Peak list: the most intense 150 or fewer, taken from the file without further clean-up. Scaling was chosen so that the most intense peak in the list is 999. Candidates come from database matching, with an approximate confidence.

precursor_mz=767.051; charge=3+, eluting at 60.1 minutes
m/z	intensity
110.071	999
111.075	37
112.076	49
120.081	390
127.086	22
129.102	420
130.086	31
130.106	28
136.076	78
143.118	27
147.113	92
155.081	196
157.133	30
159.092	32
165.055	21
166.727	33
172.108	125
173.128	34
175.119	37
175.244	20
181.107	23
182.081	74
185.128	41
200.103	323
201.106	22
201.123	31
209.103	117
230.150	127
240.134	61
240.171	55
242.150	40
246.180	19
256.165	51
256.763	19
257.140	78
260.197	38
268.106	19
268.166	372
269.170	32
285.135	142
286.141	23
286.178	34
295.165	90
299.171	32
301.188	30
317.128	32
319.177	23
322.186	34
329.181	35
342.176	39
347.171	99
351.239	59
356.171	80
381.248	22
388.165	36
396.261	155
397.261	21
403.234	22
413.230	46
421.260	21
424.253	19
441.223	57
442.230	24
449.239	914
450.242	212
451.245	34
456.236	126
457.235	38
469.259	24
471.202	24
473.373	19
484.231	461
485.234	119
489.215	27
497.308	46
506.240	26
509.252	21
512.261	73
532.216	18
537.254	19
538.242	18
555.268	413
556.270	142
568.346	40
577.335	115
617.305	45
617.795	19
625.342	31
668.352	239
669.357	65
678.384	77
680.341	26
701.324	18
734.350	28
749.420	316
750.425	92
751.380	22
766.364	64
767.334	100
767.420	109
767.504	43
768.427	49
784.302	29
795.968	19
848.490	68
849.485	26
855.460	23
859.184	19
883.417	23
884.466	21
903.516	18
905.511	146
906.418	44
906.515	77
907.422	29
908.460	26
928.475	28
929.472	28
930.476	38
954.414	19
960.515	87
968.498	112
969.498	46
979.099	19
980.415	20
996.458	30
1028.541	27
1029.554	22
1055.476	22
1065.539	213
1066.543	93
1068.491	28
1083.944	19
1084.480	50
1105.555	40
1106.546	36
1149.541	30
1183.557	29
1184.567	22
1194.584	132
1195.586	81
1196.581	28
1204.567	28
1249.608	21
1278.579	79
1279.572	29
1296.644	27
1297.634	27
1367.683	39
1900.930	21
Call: (carb)-GVFHAIVSGGHEC(cam)GVATKPGIY
Confidence: 99%
Modified residues: carbamylation on the N-terminus and carbamidomethylation on C13
Bonds covered: 17 of 21
Source protein: Granzyme K (GZMK, P49863)
Location: 222-243
Residues the ladder does not order: G1-V2, V7-G9, P19-G20
Fragment ions:
182.08  y1
295.17  y2
449.24  y4
577.34  y5
678.38  y6
749.42  y7
848.49  y8
905.51  y9
1065.54  y10
1194.58  y11
908.46  y18 2+
200.10  b2
347.17  b3
484.23  b4
555.27  b5
668.35  b6
456.24  b9 2+
968.50  b10
1105.56  b11
537.25  b5-H2O
172.11  a2
319.18  a3
127.09  int PG-CO
155.08  int PG
157.13  int AI-CO
181.11  int HA-CO
185.13  int AI
209.10  int HA
230.15  int TK
257.14  int FH-CO
268.17  int PGI
285.14  int FH
301.19  int ATK
317.13  int C(cam)GV
322.19  int HAI
329.18  int GVAT
356.17  int FHA
388.17  int C(cam)GVA
396.26  int KPGI
469.26  int FHAI
110.07  immonium H
120.08  immonium F
136.08  immonium Y
111.08  immonium H 13C
201.11  b2 13C
269.17  int PGI 13C
286.14  int FH 13C
397.26  int KPGI 13C
450.24  y4 13C
451.25  y4 13C2
485.23  b4 13C
556.27  b5 13C
669.36  b6 13C
750.43  y7 13C
906.52  y9 13C
969.50  b10 13C
1066.54  y10 13C
1195.59  y11 13C
1196.58  y11 13C2

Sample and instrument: The sample originates from Homo sapiens. Experimental condition: clinical group: histologically normal; time: adult; material: CD8+ T cells; extract: basic reversed-phase peptide fractionation; method: basic reversed-phase fractionation, LTQ Orbitrap Velos; fraction: 11. Fragmentation method: HCD.